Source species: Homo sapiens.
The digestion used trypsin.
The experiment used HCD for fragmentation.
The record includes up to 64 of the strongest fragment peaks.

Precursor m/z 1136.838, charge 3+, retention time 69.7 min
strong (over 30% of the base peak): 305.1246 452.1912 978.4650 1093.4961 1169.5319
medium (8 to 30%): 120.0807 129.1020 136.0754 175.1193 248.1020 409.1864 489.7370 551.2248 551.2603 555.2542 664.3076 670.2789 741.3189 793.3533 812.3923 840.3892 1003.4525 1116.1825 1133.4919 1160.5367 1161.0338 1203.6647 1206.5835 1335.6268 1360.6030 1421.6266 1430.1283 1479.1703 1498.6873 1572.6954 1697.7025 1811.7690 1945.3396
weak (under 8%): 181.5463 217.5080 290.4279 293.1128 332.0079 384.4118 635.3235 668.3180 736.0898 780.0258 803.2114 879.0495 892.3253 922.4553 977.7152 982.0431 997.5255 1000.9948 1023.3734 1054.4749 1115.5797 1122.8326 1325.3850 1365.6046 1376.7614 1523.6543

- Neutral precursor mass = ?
  3407.492 Da = 3 × (m/z − 1.00728).

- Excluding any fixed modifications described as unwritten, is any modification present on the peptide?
  Yes, the peptide carries carbamylation on the N-terminus and carbamidomethylation on C26.

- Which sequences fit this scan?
  (carb)-GFGFVEFEDPRDADDAVYELDGKELC(cam)SER
P(correct): 0.99
Alternatives: n/a

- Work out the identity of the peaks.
  175.1193 → y1 +R
551.2248 → y4 +C(cam)SE
664.3076 → y5 +L
793.3533 → y6 +E
978.4650 → y8 +GK
489.7370 → y8(2+)
1093.4961 → y9 +D
1206.5835 → y10 +L
1335.6268 → y11 +E
668.3180 → y11(2+)
1498.6873 → y12 +Y
1169.5319 → y20(2+)
1479.1703 → y25(2+)
1054.4749 → y27(3+) +GF
248.1020 → b2 +(carb)-GF
305.1246 → b3 +G
452.1912 → b4 +F
551.2603 → b5 +V
1811.7690 → b16
741.3189 → y12-NH3(2+)
1160.5367 → y20-H2O(2+)
1161.0338 → y20-NH3(2+)
1572.6954 → y27-NH3(2+)
1421.6266 → b12-H2O
293.1128 → internal-YE
555.2542 → internal-PRDAD
670.2789 → internal-PRDADD
120.0807 → Imm-F
136.0754 → Imm-Y